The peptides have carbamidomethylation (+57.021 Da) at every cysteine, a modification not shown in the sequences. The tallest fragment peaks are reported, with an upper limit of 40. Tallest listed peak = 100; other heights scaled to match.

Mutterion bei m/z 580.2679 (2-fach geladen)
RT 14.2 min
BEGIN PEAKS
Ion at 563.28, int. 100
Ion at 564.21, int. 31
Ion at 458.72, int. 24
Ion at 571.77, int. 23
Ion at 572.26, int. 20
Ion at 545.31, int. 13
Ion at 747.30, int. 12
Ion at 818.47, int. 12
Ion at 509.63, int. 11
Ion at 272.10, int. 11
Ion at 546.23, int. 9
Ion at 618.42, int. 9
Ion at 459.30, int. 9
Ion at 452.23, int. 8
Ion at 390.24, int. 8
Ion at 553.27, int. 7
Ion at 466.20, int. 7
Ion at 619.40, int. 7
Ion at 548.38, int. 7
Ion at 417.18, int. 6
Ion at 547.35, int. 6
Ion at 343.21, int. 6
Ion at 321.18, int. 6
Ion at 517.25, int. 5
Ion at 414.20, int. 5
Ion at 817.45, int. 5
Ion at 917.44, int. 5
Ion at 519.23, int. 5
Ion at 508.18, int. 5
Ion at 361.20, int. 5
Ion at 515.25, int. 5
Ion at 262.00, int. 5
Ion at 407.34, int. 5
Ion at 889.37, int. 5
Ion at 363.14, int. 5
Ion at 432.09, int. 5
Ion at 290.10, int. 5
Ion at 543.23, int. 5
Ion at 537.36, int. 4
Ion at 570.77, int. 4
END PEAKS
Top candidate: AAAEAQADAADR (99%)
Modifications: none; Precursor mass error: -4.6 ppm; Intensity explained: 16%; Bond coverage: 6 of 11; Organism: Prymnesium parvum; Precursor neutral mass: 1158.521 Da; Order taken from the database: A3-E4, A5-Q6, A7-D8, D11-R12
Interpreted peaks: y2-18 (272.10), y2 (290.10), y3 (361.20), y4 (432.09), y10^2 (509.63), precursor-17^2 (572.26), y6 (618.42), y8 (817.45)

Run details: The sample under study is from Prymnesium parvum. Experimental condition: strain: 12B1; material: lyophilized cell pellet; extract: tryptic peptides (urea/SDS lysate). The protease here was trypsin. Peptides were fragmented with CID and the spectra were recorded on Orbitrap Fusion. Low-resolution MS/MS; allow 0.5 m/z on fragment masses.